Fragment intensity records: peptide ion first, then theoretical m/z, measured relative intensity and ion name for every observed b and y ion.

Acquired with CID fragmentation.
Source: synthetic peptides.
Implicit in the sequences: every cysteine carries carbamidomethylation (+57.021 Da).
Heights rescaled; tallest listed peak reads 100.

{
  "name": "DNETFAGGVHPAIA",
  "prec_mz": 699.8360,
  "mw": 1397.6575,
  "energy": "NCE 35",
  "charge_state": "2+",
  "peak_list": [[203.14, 1, "y2"], [230.08, 2, "b2"], [274.18, 1, "y3"], [359.12, 6, "b3"], [361.20, 1, "y8^2+"], [371.23, 5, "y4"], [460.17, 5, "b4"], [470.26, 5, "y10^2+"], [508.29, 15, "y5"], [563.25, 4, "b11^2+"], [585.30, 9, "y12^2+"], [598.77, 35, "b12^2+"], [607.24, 8, "b5"], [607.36, 8, "y6"], [642.32, 11, "y13^2+"], [655.31, 100, "b13^2+"], [664.38, 36, "y7"], [678.27, 26, "b6"], [721.40, 21, "y8"], [735.29, 3, "b7"], [792.32, 19, "b8"], [792.44, 19, "y9"], [891.38, 10, "b9"], [939.50, 11, "y10"], [1028.44, 6, "b10"], [1040.55, 12, "y11"], [1125.50, 2, "b11"], [1169.59, 2, "y12"], [1196.53, 2, "b12"], [1283.64, 1, "y13"], [1309.62, 1, "b13"]]
}

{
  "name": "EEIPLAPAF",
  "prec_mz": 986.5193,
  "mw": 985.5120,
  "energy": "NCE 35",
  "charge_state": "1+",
  "peak_list": [[334.18, 8, "y3"], [372.18, 1, "b3"], [405.21, 6, "y4"], [469.23, 1, "b4"], [518.30, 1, "y5"], [582.31, 1, "b5"], [615.35, 45, "y6"], [653.35, 100, "b6"], [728.43, 5, "y7"], [750.40, 2, "b7"], [821.44, 9, "b8"], [857.48, 1, "y8"]]
}

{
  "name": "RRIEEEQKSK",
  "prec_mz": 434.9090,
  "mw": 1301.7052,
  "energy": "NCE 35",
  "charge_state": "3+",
  "peak_list": [[147.11, 7, "y1"], [157.11, 1, "b2^2+"], [234.14, 9, "y2"], [278.17, 7, "b4^2+"], [313.21, 2, "b2"], [342.69, 7, "b5^2+"], [362.24, 2, "y3"], [374.70, 6, "y6^2+"], [407.21, 19, "b6^2+"], [426.29, 20, "b3"], [439.22, 1, "y7^2+"], [471.24, 14, "b7^2+"], [490.30, 4, "y4"], [495.76, 4, "y8^2+"], [535.29, 100, "b8^2+"], [555.34, 9, "b4"], [573.81, 2, "y9^2+"], [578.81, 25, "b9^2+"], [619.34, 2, "y5"], [684.38, 2, "b5"], [748.38, 2, "y6"], [813.42, 2, "b6"], [877.43, 1, "y7"], [941.48, 1, "b7"], [990.51, 1, "y8"], [1069.57, 1, "b8"]]
}

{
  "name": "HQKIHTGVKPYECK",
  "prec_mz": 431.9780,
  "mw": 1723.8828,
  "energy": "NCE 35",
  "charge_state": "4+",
  "peak_list": [[132.08, 1, "b3^3+"], [147.11, 2, "y1"], [154.08, 1, "y2^2+"], [197.61, 1, "b3^2+"], [215.46, 1, "b5^3+"], [218.60, 1, "y3^2+"], [249.14, 9, "b6^3+"], [254.16, 2, "b4^2+"], [266.12, 13, "b2"], [268.15, 1, "b7^3+"], [275.47, 1, "y6^3+"], [300.13, 1, "y4^2+"], [301.17, 1, "b8^3+"], [307.14, 32, "y2"], [308.49, 8, "y7^3+"], [322.68, 42, "b5^2+"], [327.50, 1, "y8^3+"], [343.87, 1, "b9^3+"], [348.65, 100, "y5^2+"], [361.18, 4, "y9^3+"], [373.21, 7, "b6^2+"], [376.22, 11, "b10^3+"], [394.22, 5, "b3"], [401.72, 5, "b7^2+"], [406.87, 19, "y10^3+"], [412.70, 8, "y6^2+"], [430.58, 1, "b11^3+"], [436.19, 4, "y3"], [451.25, 24, "b8^2+"], [462.24, 4, "y7^2+"], [473.59, 10, "b12^3+"], [487.26, 16, "y12^3+"], [490.75, 19, "y8^2+"], [507.30, 11, "b4"], [515.30, 35, "b9^2+"], [526.93, 36, "b13^3+"], [541.27, 47, "y9^2+"], [563.83, 3, "b10^2+"], [599.25, 19, "y4"], [609.80, 9, "y10^2+"], [644.36, 2, "b5"], [645.36, 2, "b11^2+"], [666.34, 4, "y11^2+"], [696.30, 36, "y5"], [709.88, 4, "b12^2+"], [730.39, 2, "y12^2+"], [745.41, 1, "b6"], [789.90, 1, "b13^2+"], [802.43, 1, "b7"], [824.40, 3, "y6"], [901.50, 2, "b8"], [923.47, 1, "y7"], [980.49, 1, "y8"], [1029.60, 1, "b9"], [1081.53, 1, "y9"]]
}

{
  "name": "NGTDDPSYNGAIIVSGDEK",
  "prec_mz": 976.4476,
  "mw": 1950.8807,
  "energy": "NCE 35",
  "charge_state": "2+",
  "peak_list": [[273.12, 1, "b3"], [276.16, 1, "y2"], [388.15, 3, "b4"], [391.18, 1, "y3"], [448.20, 8, "y4"], [466.26, 1, "y9^2+"], [503.17, 23, "b5"], [535.24, 57, "y5"], [600.23, 2, "b6"], [634.30, 57, "y6"], [687.26, 6, "b7"], [725.36, 22, "y14^2+"], [747.39, 69, "y7"], [782.88, 8, "y15^2+"], [840.39, 3, "y16^2+"], [850.32, 17, "b8"], [860.47, 23, "y8"], [890.92, 8, "y17^2+"], [919.43, 11, "y18^2+"], [931.51, 7, "y9"], [964.36, 6, "b9"], [988.53, 25, "y10"], [1021.39, 2, "b10"], [1092.42, 9, "b11"], [1102.57, 40, "y11"], [1205.51, 28, "b12"], [1265.64, 14, "y12"], [1318.59, 23, "b13"], [1352.67, 8, "y13"], [1417.66, 32, "b14"], [1449.72, 100, "y14"], [1504.69, 6, "b15"], [1561.71, 1, "b16"], [1564.75, 14, "y15"], [1676.74, 6, "b17"], [1679.78, 8, "y16"], [1780.82, 1, "y17"], [1805.78, 3, "b18"]]
}

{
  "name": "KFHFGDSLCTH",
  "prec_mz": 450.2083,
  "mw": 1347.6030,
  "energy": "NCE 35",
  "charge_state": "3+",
  "peak_list": [[129.07, 11, "y2^2+"], [156.08, 57, "y1"], [207.12, 2, "b3^2+"], [209.08, 4, "y3^2+"], [257.12, 12, "y2"], [265.62, 7, "y4^2+"], [276.17, 5, "b2"], [280.65, 6, "b4^2+"], [309.14, 19, "y5^2+"], [309.16, 19, "b5^2+"], [366.65, 36, "y6^2+"], [366.68, 36, "b6^2+"], [395.16, 14, "y7^2+"], [410.19, 23, "b7^2+"], [413.23, 38, "b3"], [417.16, 84, "y3"], [466.73, 28, "b8^2+"], [468.70, 23, "y8^2+"], [530.24, 34, "y4"], [537.23, 32, "y9^2+"], [546.75, 19, "b9^2+"], [560.30, 13, "b4"], [597.27, 33, "b10^2+"], [610.76, 100, "y10^2+"], [617.27, 45, "y5"], [617.32, 45, "b5"], [732.30, 23, "y6"], [732.35, 23, "b6"], [789.32, 19, "y7"], [819.38, 3, "b7"], [932.46, 2, "b8"], [936.39, 5, "y8"], [1073.45, 1, "y9"], [1092.49, 1, "b9"], [1220.52, 1, "y10"]]
}

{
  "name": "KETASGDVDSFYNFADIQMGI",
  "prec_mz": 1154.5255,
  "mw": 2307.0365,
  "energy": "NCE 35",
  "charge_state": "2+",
  "peak_list": [[430.23, 19, "b4"], [448.22, 23, "y4"], [517.26, 4, "b5"], [561.31, 11, "y5"], [569.26, 3, "b11^2+"], [574.28, 6, "b6"], [676.33, 10, "y6"], [689.31, 19, "b7"], [747.37, 14, "y7"], [781.34, 7, "b14^2+"], [788.38, 25, "b8"], [874.38, 20, "b16^2+"], [894.44, 33, "y8"], [903.41, 61, "b9"], [930.92, 33, "b17^2+"], [990.44, 34, "b10"], [994.95, 55, "b18^2+"], [1008.48, 46, "y9"], [1060.47, 80, "b19^2+"], [1088.98, 61, "b20^2+"], [1137.51, 100, "b11"], [1171.55, 14, "y10"], [1300.57, 75, "b12"], [1318.61, 14, "y11"], [1405.65, 14, "y12"], [1414.61, 35, "b13"], [1520.67, 6, "y13"], [1561.68, 42, "b14"], [1619.74, 14, "y14"], [1632.72, 54, "b15"], [1734.77, 4, "y15"], [1747.74, 36, "b16"], [1791.79, 6, "y16"], [1860.83, 85, "b17"], [1878.82, 6, "y17"], [1949.86, 2, "y18"], [1988.89, 13, "b18"]]
}